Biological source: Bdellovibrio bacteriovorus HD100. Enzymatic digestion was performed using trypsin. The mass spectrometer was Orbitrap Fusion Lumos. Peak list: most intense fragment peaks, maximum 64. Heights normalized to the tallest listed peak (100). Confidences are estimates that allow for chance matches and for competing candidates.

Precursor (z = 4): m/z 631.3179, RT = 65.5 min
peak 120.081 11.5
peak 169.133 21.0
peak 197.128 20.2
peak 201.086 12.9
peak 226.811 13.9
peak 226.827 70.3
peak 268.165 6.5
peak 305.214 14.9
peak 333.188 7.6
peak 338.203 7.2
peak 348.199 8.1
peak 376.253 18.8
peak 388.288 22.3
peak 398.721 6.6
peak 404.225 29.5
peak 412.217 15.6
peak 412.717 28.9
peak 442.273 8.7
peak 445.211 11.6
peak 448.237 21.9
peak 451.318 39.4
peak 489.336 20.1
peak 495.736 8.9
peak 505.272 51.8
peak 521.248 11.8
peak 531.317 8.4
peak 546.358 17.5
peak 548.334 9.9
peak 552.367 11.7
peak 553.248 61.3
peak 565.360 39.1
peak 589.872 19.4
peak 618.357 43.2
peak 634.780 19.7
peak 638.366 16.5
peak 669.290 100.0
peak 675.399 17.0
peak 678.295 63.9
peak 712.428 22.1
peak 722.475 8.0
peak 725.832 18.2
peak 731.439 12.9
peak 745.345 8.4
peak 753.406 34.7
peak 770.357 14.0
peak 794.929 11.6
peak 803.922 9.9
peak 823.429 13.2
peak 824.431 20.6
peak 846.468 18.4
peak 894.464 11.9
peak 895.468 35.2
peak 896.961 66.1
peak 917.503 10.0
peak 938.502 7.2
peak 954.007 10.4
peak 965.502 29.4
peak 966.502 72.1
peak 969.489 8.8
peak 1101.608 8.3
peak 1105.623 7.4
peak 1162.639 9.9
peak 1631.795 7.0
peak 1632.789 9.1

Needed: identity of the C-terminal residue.
Lysine [K].

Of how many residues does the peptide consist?
The peptide is 17 residues long.

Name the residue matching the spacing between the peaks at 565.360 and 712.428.
Observed 147.068, residue mass 147.068, matched to phenylalanine (F).

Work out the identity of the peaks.
ion	m/z
y1	451.318
y2	565.360
y3	712.428
b1	442.273
b5^2+	445.211
b6^2+	495.736
b7^2+	553.248
b8^2+	634.780
b9^2+	678.295
b11^2+	770.357
y2-NH3	548.334
b9-H2O^2+	669.290
b10-H2O^2+	725.832
imm. F	120.081
intact tag	305.214

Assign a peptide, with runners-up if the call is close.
{"[+304.2071]-HM[+15.9949]NADTDYSIAEAAFNK[+304.2071]": "99%"}

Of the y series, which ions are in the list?
y1, y2 and y3.

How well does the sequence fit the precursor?
Using the theoretical m/z of 631.3174, one obtains an error of +0.8 ppm.

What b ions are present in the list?
b1, b5, b6, b7, b8, b9 and b11.